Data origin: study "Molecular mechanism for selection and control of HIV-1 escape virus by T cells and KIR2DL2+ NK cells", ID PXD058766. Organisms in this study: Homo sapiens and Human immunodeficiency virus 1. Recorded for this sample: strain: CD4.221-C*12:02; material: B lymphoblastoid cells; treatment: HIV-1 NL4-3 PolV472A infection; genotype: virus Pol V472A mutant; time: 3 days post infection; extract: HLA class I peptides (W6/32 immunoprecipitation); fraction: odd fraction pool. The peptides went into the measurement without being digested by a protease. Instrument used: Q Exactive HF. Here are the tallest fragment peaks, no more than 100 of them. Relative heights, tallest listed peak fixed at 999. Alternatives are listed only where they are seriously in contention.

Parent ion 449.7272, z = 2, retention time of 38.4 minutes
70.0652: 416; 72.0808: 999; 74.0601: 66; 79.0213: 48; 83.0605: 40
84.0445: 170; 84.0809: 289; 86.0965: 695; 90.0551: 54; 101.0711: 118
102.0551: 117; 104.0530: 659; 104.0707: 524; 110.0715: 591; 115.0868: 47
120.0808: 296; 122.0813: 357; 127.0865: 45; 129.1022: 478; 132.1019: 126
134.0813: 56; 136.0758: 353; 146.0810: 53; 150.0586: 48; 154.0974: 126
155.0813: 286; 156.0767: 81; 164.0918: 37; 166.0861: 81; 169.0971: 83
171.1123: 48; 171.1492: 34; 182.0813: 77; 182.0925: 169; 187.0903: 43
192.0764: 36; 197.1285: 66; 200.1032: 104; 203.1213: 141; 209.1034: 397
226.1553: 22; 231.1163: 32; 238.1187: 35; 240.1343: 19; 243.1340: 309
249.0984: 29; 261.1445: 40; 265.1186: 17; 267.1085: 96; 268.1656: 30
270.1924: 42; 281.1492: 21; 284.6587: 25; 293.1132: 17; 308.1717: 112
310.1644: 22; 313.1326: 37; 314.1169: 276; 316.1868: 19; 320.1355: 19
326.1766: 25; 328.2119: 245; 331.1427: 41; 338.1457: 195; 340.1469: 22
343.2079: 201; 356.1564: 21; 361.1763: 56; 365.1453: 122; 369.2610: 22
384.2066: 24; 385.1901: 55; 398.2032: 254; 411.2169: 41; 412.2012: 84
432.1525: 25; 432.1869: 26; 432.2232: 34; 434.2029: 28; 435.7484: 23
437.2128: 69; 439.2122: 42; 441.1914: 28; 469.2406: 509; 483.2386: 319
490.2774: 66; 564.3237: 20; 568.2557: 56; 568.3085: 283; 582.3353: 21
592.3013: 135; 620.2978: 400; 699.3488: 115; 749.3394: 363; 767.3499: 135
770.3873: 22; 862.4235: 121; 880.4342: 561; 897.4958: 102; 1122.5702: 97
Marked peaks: y1 132.1019, y2 261.1445, y3 398.2032, y4 469.2406, y5 568.3085, y5++ 284.6587, y6 699.3488, y7 770.3873, b2 200.1032, b3 331.1427, b7 767.3499, y2-H2O 243.1340, b2-H2O 182.0925, b3-H2O 313.1326, b3-NH3 314.1169, b4-H2O 412.2012, b5-H2O 483.2386, b6-H2O 620.2978, b7-H2O 749.3394, a1 101.0711, int. VA 171.1123, int. MV-CO 203.1213, int. AH 209.1034, int. MV 231.1163, int. HE-H2O 249.0984, int. HE 267.1085, int. VAH 308.1717, int. AHE-H2O 320.1355, int. AHE 338.1457, int. VAHE 437.2128, int. MVAH 439.2122, immonium V 72.0808, immonium E-H2O 84.0445, immonium L/I 86.0965, immonium E 102.0551, immonium M 104.0530, immonium H 110.0715
Sequence: QAMVAHEL [confident, 99%]
Mods: none
Molecular formula: C38H63N11O12S
Theoretical neutral mass: 897.4378 Da
Precursor error: +2.2 ppm
Explained intensity: 55%
Bonds covered: 7 of 7
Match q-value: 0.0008
Species: Homo sapiens
Measured neutral mass: 897.440 Da
Order taken from the database: none